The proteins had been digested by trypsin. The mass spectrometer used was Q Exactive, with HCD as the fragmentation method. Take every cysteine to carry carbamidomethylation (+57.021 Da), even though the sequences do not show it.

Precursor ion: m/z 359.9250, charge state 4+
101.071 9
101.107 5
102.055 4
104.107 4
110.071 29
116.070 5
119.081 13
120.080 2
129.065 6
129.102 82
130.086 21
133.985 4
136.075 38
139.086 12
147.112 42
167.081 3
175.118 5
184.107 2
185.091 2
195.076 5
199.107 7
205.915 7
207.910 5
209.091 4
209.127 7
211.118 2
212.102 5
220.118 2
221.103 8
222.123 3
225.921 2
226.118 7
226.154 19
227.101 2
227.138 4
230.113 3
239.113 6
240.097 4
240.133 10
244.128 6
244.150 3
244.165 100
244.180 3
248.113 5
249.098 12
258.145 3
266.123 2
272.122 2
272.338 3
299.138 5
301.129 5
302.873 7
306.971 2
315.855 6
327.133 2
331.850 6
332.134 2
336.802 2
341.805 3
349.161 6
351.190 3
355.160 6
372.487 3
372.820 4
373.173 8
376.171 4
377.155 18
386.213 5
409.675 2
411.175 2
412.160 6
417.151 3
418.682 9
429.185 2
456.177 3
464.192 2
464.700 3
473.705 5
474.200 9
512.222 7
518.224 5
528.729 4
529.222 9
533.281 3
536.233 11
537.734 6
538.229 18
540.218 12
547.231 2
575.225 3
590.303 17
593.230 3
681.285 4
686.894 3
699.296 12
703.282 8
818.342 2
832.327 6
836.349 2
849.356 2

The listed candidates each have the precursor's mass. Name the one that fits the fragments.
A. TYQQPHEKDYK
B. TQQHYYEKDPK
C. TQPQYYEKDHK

The answer is TQQHYYEKDPK, option B.

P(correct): 98%
Annotated peaks:
| m/z | ion |
|---|---|
| 147.112 | y1 |
| 244.165 | y2 |
| 244.150 | y4(2+) |
| 230.113 | b2 |
| 129.102 | y1-H2O |
| 130.086 | y1-NH3 |
| 226.154 | y2-H2O |
| 227.138 | y2-NH3 |
| 212.102 | b2-H2O |
| 239.113 | b4-H2O(2+) |
| 355.160 | internal-EKD-H2O |
| 373.173 | internal-EKD |
| 429.185 | internal-QHY |
| 456.177 | internal-YYE |
| 464.192 | internal-HYY |
| 536.233 | internal-YEKD |
| 593.230 | internal-HYYE |
| 101.071 | immonium Q |
| 101.107 | immonium K |
| 102.055 | immonium E |
| 110.071 | immonium H |
| 136.075 | immonium Y |